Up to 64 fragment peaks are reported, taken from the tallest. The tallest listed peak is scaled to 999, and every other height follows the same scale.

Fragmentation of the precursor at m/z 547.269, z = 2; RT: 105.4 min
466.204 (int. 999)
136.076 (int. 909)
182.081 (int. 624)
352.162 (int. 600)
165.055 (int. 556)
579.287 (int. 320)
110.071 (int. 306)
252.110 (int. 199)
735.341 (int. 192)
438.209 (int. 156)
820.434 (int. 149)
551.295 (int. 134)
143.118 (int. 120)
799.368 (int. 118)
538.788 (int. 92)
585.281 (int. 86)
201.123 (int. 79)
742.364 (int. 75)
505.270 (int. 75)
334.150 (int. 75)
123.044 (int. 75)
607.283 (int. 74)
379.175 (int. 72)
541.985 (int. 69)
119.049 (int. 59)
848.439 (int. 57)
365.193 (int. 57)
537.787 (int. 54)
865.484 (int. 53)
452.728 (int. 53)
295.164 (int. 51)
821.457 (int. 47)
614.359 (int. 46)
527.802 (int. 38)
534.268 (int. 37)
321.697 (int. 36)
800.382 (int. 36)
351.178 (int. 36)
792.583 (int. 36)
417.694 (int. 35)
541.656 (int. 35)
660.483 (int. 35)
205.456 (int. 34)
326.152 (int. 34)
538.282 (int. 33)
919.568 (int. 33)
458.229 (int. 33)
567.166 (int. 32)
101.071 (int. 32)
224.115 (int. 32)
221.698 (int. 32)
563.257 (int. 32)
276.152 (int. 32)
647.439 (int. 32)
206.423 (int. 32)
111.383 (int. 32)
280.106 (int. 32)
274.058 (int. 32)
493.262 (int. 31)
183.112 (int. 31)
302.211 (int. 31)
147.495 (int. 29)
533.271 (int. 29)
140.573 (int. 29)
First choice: DVHNIYGLY [0.99]
Modified residues: none
Calculated mass: 1092.5240 Da
From protein: Neutral alpha-glucosidase AB (GANAB, Q14697)
Protein positions: 570-578
Residues whose order the peaks leave open: D1-H3, Y6-G7
Ions assigned:
ion	m/z
immonium H	110.071
immonium Y	136.076
y1	182.081
internal HN-CO	224.115
internal HN	252.110
y2	295.164
b3-H2O	334.150
internal VHN	351.178
b3	352.162
internal HNI	365.193
a4	438.209
b4	466.204
a5	551.295
b5	579.287
b7	799.368

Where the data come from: The specimen is from Homo sapiens. The peptides were analyzed without enzymatic digestion. Precursors were fragmented using HCD.